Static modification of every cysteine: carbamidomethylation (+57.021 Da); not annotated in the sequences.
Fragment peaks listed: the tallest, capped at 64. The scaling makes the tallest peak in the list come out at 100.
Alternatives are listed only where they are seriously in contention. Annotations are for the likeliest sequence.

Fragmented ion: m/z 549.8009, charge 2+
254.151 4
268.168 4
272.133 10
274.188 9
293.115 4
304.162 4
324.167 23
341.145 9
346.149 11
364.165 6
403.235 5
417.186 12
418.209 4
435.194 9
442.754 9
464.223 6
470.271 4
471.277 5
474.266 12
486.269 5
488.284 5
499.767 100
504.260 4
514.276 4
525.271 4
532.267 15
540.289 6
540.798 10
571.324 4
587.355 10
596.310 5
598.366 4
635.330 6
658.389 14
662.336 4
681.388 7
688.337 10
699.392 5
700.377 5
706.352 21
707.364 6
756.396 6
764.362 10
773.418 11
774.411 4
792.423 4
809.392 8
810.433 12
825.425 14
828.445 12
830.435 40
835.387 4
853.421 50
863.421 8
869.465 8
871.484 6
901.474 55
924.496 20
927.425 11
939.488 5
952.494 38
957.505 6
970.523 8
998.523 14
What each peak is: y2 +ER at 304.162, y3 +V at 403.235, y4 +A at 474.266, y5 +L at 587.355, y6 +A at 658.389, y7 +D at 773.418, y8 +G at 830.435, y9 +A at 901.474, y10 +P at 998.523, y10 2+ at 499.767, b3 +VPA at 268.168, y7-NH3 at 756.396, parent-H2O 2+ at 540.289, parent-NH3 2+ at 540.798, int PAGD at 341.145, int PAGDAL at 525.271
Top hit: VPAGDALAVER via the M+1 peak (prob. 90%)
PTMs: none
Calculated monoisotopic mass: 1096.5877 Da
Explained intensity: 40%
Backbone bonds with an ion: 9 of 10
Order taken from the database: E10-R11
Further peaks fit a co-eluting peptide: ARFETTFVK [z=2] - b4 at 504.260, b6 at 706.352, b7 at 853.421, b8 at 952.494

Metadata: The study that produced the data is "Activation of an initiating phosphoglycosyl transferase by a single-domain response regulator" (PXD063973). Species of origin: Myxococcus xanthus DK 1622. Conditions of this sample: strain: DK1622 background; material: cells. Proteolytic enzyme: trypsin. How were the spectra acquired? On Orbitrap Exploris 480, using HCD.